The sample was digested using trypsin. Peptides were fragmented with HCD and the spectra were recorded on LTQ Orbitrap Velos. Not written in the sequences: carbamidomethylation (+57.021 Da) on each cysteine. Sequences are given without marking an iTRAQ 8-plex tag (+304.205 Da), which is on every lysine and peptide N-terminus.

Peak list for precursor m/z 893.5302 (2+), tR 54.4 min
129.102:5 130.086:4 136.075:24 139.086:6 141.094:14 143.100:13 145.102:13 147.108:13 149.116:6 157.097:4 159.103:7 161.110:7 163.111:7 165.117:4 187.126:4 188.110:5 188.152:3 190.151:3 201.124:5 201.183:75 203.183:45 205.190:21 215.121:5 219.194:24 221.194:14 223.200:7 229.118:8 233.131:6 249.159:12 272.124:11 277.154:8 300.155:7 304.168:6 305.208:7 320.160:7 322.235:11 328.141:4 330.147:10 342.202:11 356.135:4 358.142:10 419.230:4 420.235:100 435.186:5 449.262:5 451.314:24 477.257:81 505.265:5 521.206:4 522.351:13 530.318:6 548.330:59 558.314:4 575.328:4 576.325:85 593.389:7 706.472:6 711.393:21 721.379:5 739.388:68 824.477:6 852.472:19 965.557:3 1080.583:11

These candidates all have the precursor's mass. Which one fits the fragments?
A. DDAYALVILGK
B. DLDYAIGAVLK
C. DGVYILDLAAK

It's C: DGVYILDLAAK. Matching b and y ions: 2 for A, 2 for B and 11 for C.

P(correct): 99%
Ion assignments: 129.102 is internal GV-CO, 136.075 is imm(Y), 157.097 is internal GV, 201.124 is internal LD-CO, 229.118 is internal LD, 249.159 is internal YI-CO, 277.154 is internal YI, 300.155 is internal DLA, 305.208 is intact tag, 320.160 is internal GVY, 342.202 is internal ILD, 420.235 is b1, 449.262 is a2, 451.314 is y1, 477.257 is b2, 505.265 is internal YILD, 522.351 is y2, 548.330 is a3, 558.314 is b3-H2O, 576.325 is b3, 593.389 is y3, 706.472 is y4, 711.393 is a4, 721.379 is b4-H2O, 739.388 is b4, 824.477 is a5, 852.472 is b5, 965.557 is b6, 1080.583 is b7